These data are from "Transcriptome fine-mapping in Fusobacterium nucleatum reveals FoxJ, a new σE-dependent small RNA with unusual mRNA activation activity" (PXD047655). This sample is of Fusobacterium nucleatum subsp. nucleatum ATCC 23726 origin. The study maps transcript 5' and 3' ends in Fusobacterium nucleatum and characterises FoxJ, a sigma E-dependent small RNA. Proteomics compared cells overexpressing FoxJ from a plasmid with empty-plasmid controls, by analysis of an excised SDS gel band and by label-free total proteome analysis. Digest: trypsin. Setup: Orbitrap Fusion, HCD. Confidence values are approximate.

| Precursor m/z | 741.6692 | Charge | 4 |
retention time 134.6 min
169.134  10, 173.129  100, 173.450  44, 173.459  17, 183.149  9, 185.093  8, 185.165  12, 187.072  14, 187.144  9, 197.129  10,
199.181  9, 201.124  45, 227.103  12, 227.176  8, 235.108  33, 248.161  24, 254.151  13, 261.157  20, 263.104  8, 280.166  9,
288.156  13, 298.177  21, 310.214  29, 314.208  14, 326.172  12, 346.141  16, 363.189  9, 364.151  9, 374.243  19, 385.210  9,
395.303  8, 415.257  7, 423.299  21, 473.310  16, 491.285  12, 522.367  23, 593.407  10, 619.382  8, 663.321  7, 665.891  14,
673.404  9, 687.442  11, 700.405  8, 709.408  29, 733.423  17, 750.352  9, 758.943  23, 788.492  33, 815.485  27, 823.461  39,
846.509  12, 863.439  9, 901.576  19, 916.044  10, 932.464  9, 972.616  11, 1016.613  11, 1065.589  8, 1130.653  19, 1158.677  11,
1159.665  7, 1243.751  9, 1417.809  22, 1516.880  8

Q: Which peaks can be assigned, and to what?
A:
| m/z | ion |
|---|---|
| 173.129 | a2 |
| 185.093 | internal SP |
| 199.181 | internal IL-CO |
| 201.124 | b2 |
| 227.176 | internal IL |
| 235.108 | internal YA |
| 248.161 | y2 |
| 280.166 | internal ISP-H2O |
| 288.156 | b3 |
| 298.177 | internal ISP |
| 314.208 | internal SIL |
| 363.189 | y3 |
| 385.210 | b4 |
| 491.285 | y4 |
| 619.382 | y5 |
| 663.321 | internal PLSMYA |
| 665.891 | y12^2+ |
| 700.405 | y13-H2O^2+ |
| 709.408 | y13^2+ |
| 733.423 | y6 |
| 758.943 | y14^2+ |
| 815.485 | y15^2+ |
| 846.509 | y7 |
| 932.464 | b9-H2O |
| 1016.613 | y9 |
| 1130.653 | y10 |
| 1243.751 | y11 |
| 1417.809 | y13 |
| 1516.880 | y14 |

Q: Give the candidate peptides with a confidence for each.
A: SISPLSMYALASILVSSLNGLINKKDTK (firm)

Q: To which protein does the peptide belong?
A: Uncharacterized protein (HMPREF0397_1124, D5RD39), residues 93 to 120.